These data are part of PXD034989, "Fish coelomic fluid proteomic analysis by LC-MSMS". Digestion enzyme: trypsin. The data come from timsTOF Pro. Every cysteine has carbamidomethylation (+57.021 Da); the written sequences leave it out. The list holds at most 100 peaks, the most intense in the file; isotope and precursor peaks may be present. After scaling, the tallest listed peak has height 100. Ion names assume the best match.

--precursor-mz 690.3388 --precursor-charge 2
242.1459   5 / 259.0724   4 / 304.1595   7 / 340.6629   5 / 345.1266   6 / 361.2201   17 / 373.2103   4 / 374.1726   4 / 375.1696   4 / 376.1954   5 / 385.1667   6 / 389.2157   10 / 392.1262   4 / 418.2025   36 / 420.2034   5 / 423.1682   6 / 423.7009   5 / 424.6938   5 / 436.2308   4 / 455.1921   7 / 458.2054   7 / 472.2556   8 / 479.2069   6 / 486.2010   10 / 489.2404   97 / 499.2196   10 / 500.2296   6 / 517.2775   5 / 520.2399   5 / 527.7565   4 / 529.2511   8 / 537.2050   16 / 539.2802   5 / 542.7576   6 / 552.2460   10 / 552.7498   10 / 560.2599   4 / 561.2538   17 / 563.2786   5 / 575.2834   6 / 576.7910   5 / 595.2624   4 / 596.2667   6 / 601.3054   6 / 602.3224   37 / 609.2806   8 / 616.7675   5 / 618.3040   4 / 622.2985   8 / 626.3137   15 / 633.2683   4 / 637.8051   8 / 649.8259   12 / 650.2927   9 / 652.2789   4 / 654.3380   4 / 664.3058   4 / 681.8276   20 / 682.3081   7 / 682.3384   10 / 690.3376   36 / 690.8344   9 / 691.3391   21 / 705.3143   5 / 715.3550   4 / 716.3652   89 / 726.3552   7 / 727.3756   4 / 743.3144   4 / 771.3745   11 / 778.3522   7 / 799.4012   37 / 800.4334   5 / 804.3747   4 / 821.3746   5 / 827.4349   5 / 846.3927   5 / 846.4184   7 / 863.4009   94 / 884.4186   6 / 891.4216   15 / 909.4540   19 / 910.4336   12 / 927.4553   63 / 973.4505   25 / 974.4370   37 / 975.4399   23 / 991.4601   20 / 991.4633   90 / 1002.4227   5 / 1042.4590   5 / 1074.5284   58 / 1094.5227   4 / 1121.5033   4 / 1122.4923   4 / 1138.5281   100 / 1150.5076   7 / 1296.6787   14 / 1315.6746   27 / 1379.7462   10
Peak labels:
304.1595	y2
418.2025	y3
489.2404	y4
602.3224	y5
716.3652	y6
863.4009	y7
991.4633	y8
1138.5281	y9
626.3137	y10 2+
242.1459	b3
389.2157	b4
517.2775	b5
664.3058	b6
778.3522	b7
799.4012	y7-CH4SO
927.4553	y8-CH4SO
973.4505	y8-H2O
974.4370	y8-NH3
1074.5284	y9-CH4SO
1121.5033	y9-NH3
561.2538	y9-NH3 2+
827.4349	b8-CH4SO
361.2201	a4
681.8276	prec-NH3 2+
690.3376	prec 2+
375.1696	internal-M[+15.9949]NI
423.1682	internal-FQM[+15.9949]
690.8344	prec 2+ isotope
975.4399	y8-NH3 isotope
Matches:
1) AGIFQM[+15.9949]NIANER [99%]
Modified residues: oxidation on M6
Elemental formula: C58H94N18O19S
Explained intensity: 65%
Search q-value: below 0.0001